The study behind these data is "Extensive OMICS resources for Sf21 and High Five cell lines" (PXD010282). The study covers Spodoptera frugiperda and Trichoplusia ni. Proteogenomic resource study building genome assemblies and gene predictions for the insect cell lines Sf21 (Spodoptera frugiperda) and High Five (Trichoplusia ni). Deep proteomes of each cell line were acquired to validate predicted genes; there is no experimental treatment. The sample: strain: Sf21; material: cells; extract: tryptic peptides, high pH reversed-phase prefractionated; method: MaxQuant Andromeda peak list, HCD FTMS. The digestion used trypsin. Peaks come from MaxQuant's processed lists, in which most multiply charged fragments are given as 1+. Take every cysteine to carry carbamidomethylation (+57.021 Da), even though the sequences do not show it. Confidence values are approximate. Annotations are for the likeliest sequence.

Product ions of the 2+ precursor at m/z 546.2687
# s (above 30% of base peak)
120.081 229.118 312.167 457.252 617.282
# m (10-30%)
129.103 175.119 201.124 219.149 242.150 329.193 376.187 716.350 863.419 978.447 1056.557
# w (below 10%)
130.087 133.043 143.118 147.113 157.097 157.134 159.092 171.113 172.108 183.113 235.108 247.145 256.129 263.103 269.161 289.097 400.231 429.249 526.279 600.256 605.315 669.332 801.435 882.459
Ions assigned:
m/z 120.081: immonium F
m/z 133.043: immonium C(cam)
m/z 175.119: y1
m/z 201.124: a2
m/z 219.149: internal-FV-CO
m/z 229.118: b2
m/z 235.108: internal-DF-CO
m/z 247.145: internal-FV
m/z 263.103: internal-DF
m/z 289.097: internal-CGA
m/z 312.167: y3-NH3
m/z 329.193: y3
m/z 376.187: b3
m/z 400.231: y4
m/z 457.252: y5
m/z 600.256: y6-NH3
m/z 617.282: y6
m/z 716.350: y7
m/z 863.419: y8
m/z 978.447: y9
Candidate sequences:
#1 LDFVCGAPGR - 0.99
Modifications: only the fixed ones | Formula: C47H74N14O14S | Calculated monoisotopic mass: 1090.5230 Da | Precursor mass error: -0.1 ppm | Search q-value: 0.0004 | Observed mass: 1090.523 Da | Stretches of unproven order: P8-G9